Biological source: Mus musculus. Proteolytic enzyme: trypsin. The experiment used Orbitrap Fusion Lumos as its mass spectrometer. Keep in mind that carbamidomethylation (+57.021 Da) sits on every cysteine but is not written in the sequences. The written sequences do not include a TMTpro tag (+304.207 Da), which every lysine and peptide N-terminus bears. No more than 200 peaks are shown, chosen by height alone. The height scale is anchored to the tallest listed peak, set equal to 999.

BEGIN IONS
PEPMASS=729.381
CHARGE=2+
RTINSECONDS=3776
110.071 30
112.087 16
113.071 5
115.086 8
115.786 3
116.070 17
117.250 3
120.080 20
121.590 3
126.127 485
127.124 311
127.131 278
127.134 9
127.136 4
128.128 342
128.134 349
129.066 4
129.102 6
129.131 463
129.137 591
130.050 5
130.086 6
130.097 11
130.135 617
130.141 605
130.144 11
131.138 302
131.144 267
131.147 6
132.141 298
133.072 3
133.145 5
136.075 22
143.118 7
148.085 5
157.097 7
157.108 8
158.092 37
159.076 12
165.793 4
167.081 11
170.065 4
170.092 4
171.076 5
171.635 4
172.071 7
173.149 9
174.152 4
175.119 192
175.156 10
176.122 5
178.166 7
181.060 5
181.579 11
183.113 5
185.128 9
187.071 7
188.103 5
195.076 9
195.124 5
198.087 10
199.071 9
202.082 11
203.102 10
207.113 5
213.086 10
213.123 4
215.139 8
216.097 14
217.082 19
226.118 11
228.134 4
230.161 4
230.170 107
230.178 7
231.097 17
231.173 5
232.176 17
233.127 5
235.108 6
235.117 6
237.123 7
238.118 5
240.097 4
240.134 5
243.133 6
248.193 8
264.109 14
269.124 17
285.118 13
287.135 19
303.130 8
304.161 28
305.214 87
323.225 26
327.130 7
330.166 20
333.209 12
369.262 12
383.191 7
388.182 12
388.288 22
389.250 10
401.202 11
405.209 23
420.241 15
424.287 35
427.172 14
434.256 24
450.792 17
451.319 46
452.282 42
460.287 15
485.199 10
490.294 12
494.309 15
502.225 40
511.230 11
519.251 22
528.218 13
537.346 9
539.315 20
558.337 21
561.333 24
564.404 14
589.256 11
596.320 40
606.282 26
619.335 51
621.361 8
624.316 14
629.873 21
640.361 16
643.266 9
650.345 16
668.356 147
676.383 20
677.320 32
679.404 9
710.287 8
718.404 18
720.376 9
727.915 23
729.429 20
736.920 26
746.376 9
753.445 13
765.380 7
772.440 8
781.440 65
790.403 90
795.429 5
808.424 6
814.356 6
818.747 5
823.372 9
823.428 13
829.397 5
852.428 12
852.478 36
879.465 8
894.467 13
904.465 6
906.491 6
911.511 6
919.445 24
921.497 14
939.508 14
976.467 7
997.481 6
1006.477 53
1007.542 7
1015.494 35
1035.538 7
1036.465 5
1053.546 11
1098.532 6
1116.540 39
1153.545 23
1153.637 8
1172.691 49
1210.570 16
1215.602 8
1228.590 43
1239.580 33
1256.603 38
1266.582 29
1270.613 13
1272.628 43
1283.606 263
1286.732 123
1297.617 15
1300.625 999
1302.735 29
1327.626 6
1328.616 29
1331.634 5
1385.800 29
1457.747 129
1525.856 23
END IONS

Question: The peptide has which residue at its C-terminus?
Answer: The residue is arginine (R).

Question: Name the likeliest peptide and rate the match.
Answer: FSEIASNTER
Confidence: high

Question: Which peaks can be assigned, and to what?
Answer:
- y1 +R, 175.119
- y2 +E, 304.161
- y3 +T, 405.209
- y4 +N, 519.251
- y5 +S, 606.282
- y6 +A, 677.320
- y7 +I, 790.403
- y8 +E, 919.445
- y9 +S, 1006.477
- b1 +F, 452.282
- b2 +S, 539.315
- b3 +E, 668.356
- b4 +I, 781.440
- b5 +A, 852.478
- b6 +S, 939.508
- b7 +N, 1053.546
- y1-H2O, 157.108
- y1-NH3, 158.092
- y2-NH3, 287.135
- y3-NH3, 388.182
- y4-NH3, 502.225
- y5-NH3, 589.256
- b3-H2O, 650.345
- b6-H2O, 921.497
- b7-H2O, 1035.538
- a1, 424.287
- a3, 640.361
- a4, 753.445
- a6, 911.511
- parent-H2O(2+), 720.376
- parent, 1457.747
- internal-SNT-H2O, 285.118
- internal-SNT, 303.130
- internal-SEI, 330.166
- internal-SEIA, 401.202
- imm(R-NH3), 112.087
- imm(F), 120.080
- whole tag, 305.214
- reporter ion, 126.127
- reporter ion, 127.124
- reporter ion, 127.131
- reporter ion, 127.134
- reporter ion, 127.136
- reporter ion, 128.128
- reporter ion, 128.134
- reporter ion, 129.131
- reporter ion, 129.137
- reporter ion, 130.135
- reporter ion, 130.141
- reporter ion, 130.144
- reporter ion, 131.138
- reporter ion, 131.144
- reporter ion, 131.147
- reporter ion, 132.141
- reporter ion, 133.145
- y1 13C, 176.122

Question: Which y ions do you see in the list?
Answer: y1, y2, y3, y4, y5, y6, y7, y8 and y9.